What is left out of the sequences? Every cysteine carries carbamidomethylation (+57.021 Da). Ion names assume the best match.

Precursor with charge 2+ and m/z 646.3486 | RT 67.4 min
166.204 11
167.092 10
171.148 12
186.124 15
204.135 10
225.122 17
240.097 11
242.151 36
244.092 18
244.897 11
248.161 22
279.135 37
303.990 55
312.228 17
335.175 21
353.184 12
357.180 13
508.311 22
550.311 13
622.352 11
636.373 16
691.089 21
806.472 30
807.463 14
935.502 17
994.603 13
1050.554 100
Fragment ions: 248.161: y2 +TK, 508.311: y4 +FI, 636.373: y5 +Q, 806.472: y7 +GL, 935.502: y8 +E, 1050.554: y9 +D, 242.151: b2 +LQ, 357.180: b3 +D, 225.122: b2-NH3, 244.092: internal-QD
Call: LQDEGLQFITK, 99%
Matched intensity: 50%
Bonds covered: 6 of 10
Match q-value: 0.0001
Species: Danio rerio
Observed mass: 1290.683 Da
Order taken from the database: L1-Q2, G5-L6, F8-I9, T10-K11

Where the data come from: The sample derives from Danio rerio. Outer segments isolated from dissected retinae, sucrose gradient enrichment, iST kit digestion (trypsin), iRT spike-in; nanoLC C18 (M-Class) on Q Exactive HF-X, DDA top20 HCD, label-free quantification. Sample details: material: photoreceptor outer segments (retina); genotype: bbs1 knockout; time: adult, 5 months; extract: sucrose gradient enriched outer segments. Protease for the digest: trypsin. The spectra were recorded with HCD fragmentation.